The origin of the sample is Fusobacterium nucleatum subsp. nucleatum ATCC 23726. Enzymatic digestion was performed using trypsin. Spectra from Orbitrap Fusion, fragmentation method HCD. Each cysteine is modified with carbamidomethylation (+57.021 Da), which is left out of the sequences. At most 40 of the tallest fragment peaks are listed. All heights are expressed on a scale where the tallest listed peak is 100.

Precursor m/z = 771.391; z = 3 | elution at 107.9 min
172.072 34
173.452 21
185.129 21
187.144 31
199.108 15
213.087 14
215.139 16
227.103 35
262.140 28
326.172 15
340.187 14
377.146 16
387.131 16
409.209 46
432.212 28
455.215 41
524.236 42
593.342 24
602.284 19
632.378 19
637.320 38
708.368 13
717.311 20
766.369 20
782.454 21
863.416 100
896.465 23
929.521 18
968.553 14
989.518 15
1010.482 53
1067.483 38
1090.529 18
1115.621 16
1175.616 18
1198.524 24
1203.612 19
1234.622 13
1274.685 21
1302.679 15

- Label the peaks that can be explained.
  172.072 = b2 | 199.108 = int(PE-28) | 227.103 = int(PE) | 262.140 = y2 | 340.187 = int(PEI) | 409.209 = y3 | 432.212 = y7(2+) | 455.215 = int(PEID) | 524.236 = y4 | 602.284 = int(PEIDF) | 637.320 = y5 | 717.311 = int(PEIDFD) | 766.369 = y6 | 863.416 = y7 | 896.465 = y15(2+) | 989.518 = y17(2+) | 1010.482 = y8 | 1090.529 = b10 | 1175.616 = a11 | 1203.612 = b11 | 1274.685 = a12 | 1302.679 = b12

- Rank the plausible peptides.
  {"GNYSVGLRDQLVFPEIDFDK": 0.99}

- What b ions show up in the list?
  b2, b10, b11 and b12.

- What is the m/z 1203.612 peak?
  The annotation at m/z 1203.612 is b11, which stands for the first 11 residues (GNYSVGLRDQL), charge 1+.

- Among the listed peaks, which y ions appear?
  y2, y3, y4, y5, y6, y7, y8, y15 and y17.

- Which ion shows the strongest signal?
  What appears at m/z 863.416 is y7, namely the last 7 residues (PEIDFDK), charge 1+.